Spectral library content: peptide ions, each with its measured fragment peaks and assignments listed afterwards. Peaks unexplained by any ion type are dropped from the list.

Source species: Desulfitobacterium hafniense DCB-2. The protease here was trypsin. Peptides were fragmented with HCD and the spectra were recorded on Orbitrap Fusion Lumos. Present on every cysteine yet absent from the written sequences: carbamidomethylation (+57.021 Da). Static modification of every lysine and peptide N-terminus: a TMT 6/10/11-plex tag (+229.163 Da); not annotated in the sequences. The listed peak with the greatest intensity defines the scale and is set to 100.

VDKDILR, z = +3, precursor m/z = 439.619
158.094: I = 11 <y1-17>
175.121: I = 67 <y1>
230.172: I = 57 <cleaved tag>
271.179: I = 8 <y2-17>
288.206: I = 5 <y2>
329.242: I = 9 <b1>
401.290: I = 36 <y3>
437.293: I = 8 <y5(2+)>
444.270: I = 16 <b2>
458.783: I = 100 <b4(2+)>
494.806: I = 5 <y6(2+)>
515.326: I = 13 <b5(2+)>
588.324: I = 8 <int. DKD>
Match probability: 98%

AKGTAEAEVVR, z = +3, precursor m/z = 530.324
102.056: I = 4 <imm(E)>
158.094: I = 11 <y1-17>
175.121: I = 64 <y1>
201.089: I = 5 <int. AE>
230.172: I = 53 <cleaved tag>
257.163: I = 12 <y2-17>
273.215: I = 14 <a1>
274.190: I = 5 <y2>
301.210: I = 12 <b1>
373.259: I = 19 <y3>
408.775: I = 8 <b4(2+)>
444.294: I = 11 <b5(2+)>
508.816: I = 44 <b6(2+)>
544.335: I = 43 <b7(2+)>
573.341: I = 19 <y5>
608.856: I = 100 <b8(2+)>
644.883: I = 9 <y10(2+)>
658.391: I = 20 <b9(2+)>
658.893: I = 22 <b9(2+) 13C>
702.385: I = 7 <y6>
773.422: I = 10 <y7>
874.469: I = 4 <y8>
931.492: I = 16 <y9>
1216.703: I = 6 <b8>
Match probability: 99%

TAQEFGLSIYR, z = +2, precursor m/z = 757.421
120.082: I = 20 <imm(F)>
136.077: I = 38 <imm(Y)>
158.094: I = 18 <y1-17>
175.120: I = 67 <y1>
200.105: I = 9 <int. AQ>
230.172: I = 84 <cleaved tag>
240.136: I = 7 <int. GLS-18>
258.111: I = 9 <int. QE>
258.147: I = 8 <int. GLS>
303.226: I = 26 <a1>
321.159: I = 38 <y2-17>
329.149: I = 9 <int. AQE>
331.221: I = 39 <b1>
338.185: I = 20 <y2>
374.264: I = 12 <a2>
402.259: I = 34 <b2>
451.270: I = 10 <y3>
502.324: I = 13 <a3>
530.319: I = 48 <b3>
538.303: I = 12 <y4>
631.367: I = 19 <a4>
651.388: I = 8 <y5>
659.362: I = 72 <b4>
708.410: I = 22 <y6>
748.416: I = 10 <precursor-18(2+)>
778.436: I = 14 <a5>
806.432: I = 34 <b5>
855.479: I = 52 <y7>
863.454: I = 100 <b6>
948.544: I = 19 <a7>
966.513: I = 7 <y8-18>
976.538: I = 41 <b7>
984.522: I = 26 <y8>
1035.576: I = 10 <a8>
1045.560: I = 45 <b8-18>
1063.571: I = 52 <b8>
1095.555: I = 11 <y9-17>
1112.582: I = 31 <y9>
1158.643: I = 10 <b9-18>
1176.655: I = 7 <b9>
1183.620: I = 58 <y10>
Match probability: 99%